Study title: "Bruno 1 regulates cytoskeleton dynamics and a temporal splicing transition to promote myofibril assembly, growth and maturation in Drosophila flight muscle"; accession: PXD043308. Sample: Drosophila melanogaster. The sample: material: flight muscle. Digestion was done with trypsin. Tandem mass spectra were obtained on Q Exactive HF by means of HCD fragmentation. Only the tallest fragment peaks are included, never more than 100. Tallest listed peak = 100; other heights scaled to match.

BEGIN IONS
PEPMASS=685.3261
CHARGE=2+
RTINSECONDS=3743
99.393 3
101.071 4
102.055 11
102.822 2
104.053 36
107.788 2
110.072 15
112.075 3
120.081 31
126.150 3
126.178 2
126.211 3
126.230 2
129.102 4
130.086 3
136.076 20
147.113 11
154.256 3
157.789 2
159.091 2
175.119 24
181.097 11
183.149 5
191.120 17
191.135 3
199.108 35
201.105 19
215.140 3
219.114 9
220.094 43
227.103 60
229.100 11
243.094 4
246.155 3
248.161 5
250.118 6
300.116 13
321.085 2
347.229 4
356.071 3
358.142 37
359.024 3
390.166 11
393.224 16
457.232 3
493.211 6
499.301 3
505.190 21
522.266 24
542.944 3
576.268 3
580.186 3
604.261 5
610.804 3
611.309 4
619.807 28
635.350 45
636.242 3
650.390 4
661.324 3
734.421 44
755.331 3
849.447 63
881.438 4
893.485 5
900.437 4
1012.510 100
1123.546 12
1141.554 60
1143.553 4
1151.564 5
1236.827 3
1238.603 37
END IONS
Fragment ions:
1012.510  y8
849.447  y7
1141.554  y9
227.103  int PE
635.350  y5
734.421  y6
358.142  b3
1238.603  y10
104.053  imm(M)
199.108  int PE-CO
120.081  imm(F)
619.807  y10^2+
522.266  y4
175.119  y1
505.190  int PEYD
136.076  imm(Y)
201.105  a2
191.120  int FA-CO
393.224  y3
1123.546  y9-H2O
229.100  b2
390.166  int PEY
102.055  imm(E)
219.114  int FA
604.261  int PEYDV
611.309  y10-H2O^2+ isotope
246.155  y2
610.804  y10-H2O^2+
457.232  int DVIE
Ranking:
1. MPEYDVIEFAR: confident
Precursor error: -0.5 ppm | Matched intensity: 78% | Backbone bonds with an ion: 10 of 10 | Protein match: Ryanodine receptor (RyR, Q24498) | Observed mass: 1368.638 Da